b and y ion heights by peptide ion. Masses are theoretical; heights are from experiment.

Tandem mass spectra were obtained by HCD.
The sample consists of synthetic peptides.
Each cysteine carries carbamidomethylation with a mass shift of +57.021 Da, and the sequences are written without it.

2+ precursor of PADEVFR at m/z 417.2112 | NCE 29
169.10	16	b2
175.12	13	y1
284.12	8	b3
322.19	5	y2
413.17	4	b4
421.26	13	y3
512.24	1	b5
550.30	31	y4
665.33	67	y5
736.36	100	y6

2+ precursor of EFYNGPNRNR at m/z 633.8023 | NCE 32
175.12	45	y1
277.12	44	b2
289.16	19	y2
357.19	24	y6++
414.22	8	y7++
495.75	37	y8++
569.28	100	y9++
713.38	7	y6
827.42	9	y7
990.49	9	y8
1092.49	18	b9

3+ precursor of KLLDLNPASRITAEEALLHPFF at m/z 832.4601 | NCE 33
166.09	6	y1
242.19	16	b2
313.15	40	y2
349.22	1	b6++
355.27	13	b3
397.74	1	b7++
410.21	100	y3
470.30	14	b4
547.27	11	y4
554.83	3	b10++
583.38	6	b5
611.37	1	b11++
660.35	2	y5
661.89	2	b12++
697.41	7	b13++
697.42	7	b6
761.93	4	b14++
773.43	1	y6
826.45	12	b15++
844.47	2	y7
851.45	1	y15++
861.97	24	b16++
899.98	8	y16++
918.51	20	b17++
952.55	1	b9
957.00	5	y17++
973.51	1	y8
975.06	10	b18++
1013.54	5	y18++
1043.59	9	b19++
1071.05	6	y19++
1102.56	1	y9
1127.60	9	y20++
1184.14	4	y21++

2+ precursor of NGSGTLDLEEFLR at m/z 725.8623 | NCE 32
172.07	35	b2
175.12	29	y1
259.10	16	b3
288.20	15	y2
316.13	4	b4
417.17	4	b5
435.27	21	y3
517.78	1	y8++
564.31	34	y4
568.30	1	y9++
645.28	3	b7
668.84	1	y12++
693.36	43	y5
758.37	1	b8
806.44	58	y6
887.41	1	b9
921.47	100	y7
1034.55	57	y8
1135.60	22	y9
1192.62	47	y10
1279.65	14	y11
1336.67	2	y12

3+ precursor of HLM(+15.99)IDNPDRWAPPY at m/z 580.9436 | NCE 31
182.08	21	y1
251.15	25	b2
279.13	63	y2
313.65	2	b5++
370.67	1	b6++
376.19	62	y3
398.19	3	b3
501.25	1	y8++
511.27	2	b4
554.76	9	b9++
626.30	7	b5
647.80	23	b10++
683.32	100	b11++
731.85	4	b12++
740.34	5	b6
789.40	1	y6
952.42	1	b8
1001.48	2	y8

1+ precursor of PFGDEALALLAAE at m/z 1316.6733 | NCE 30
148.06	1	y1
219.10	2	y2
245.13	9	b2
290.13	1	y3
302.15	11	b3
403.22	1	y4
417.18	92	b4
516.30	1	y5
546.22	45	b5
617.26	66	b6
730.34	53	b7
801.38	100	b8
914.46	56	b9
1027.55	14	b10
1098.58	7	b11
1169.62	2	b12

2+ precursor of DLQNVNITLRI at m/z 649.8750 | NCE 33
132.10	2	y1
229.12	22	b2
288.20	14	y2
357.18	16	b3
401.29	9	y3
471.22	16	b4
502.33	46	y4
570.29	10	b5
615.42	23	y5
729.46	100	y6
797.42	2	b7
828.53	38	y7
942.57	82	y8
1070.63	25	y9

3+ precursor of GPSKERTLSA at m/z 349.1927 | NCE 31
155.08	93	b2
177.09	100	y2
328.18	57	b6++
378.70	68	b7++
435.25	41	b8++
676.36	52	y6
891.49	26	y8

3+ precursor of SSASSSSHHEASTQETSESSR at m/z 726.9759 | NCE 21
175.07	32	b2
333.14	23	b4
349.18	20	y3
499.20	30	b10++
534.72	86	b11++
565.26	42	y5
578.24	44	b12++
628.76	33	b13++
666.31	79	y6
692.79	75	b14++
757.31	100	b15++
793.35	31	y14++
795.35	77	y7
880.38	33	y16++
923.89	72	y17++
967.41	67	y18++
1002.93	43	y19++

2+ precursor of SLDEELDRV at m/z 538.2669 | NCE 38
118.09	2	y1
201.12	35	b2
274.19	33	y2
316.15	12	b3
389.21	13	y3
445.19	1	b4
502.30	31	y4
574.24	1	b5
631.34	35	y5
760.38	41	y6
875.41	100	y7
958.45	1	b8
988.49	1	y8

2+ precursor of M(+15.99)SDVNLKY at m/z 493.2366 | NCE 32
182.08	100	y1
235.07	11	b2
310.18	43	y2
350.10	9	b3
423.26	6	y3
449.17	3	b4
537.30	17	y4
563.21	3	b5
636.37	10	y5
751.40	9	y6
838.43	10	y7

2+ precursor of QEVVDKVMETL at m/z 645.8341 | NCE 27
132.10	59	y1
233.15	100	y2
258.11	45	b2
357.18	30	b3
571.27	49	b5
580.29	21	b10++
835.42	58	y7
934.49	69	y8
1033.56	51	y9
1058.52	26	b9

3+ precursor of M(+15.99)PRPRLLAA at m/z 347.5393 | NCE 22
161.09	6	y2
201.10	1	b3++
327.68	2	b5++
384.22	5	b6++
398.76	1	y7++
440.76	52	b7++
447.29	13	y8++
476.28	100	b8++
640.41	1	y6

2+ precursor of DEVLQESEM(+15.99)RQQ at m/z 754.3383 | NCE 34
147.08	5	y1
245.08	100	b2
275.14	1	y2
344.15	54	b3
397.68	1	y6++
431.24	8	y3
457.23	7	b4
526.23	2	y8++
578.27	8	y4
582.77	1	y9++
585.29	1	b5
707.31	5	y5
714.33	2	b6
794.35	19	y6
801.36	1	b7
923.39	23	y7
1051.45	17	y8
1164.53	10	y9
1233.54	1	b10
1263.60	1	y10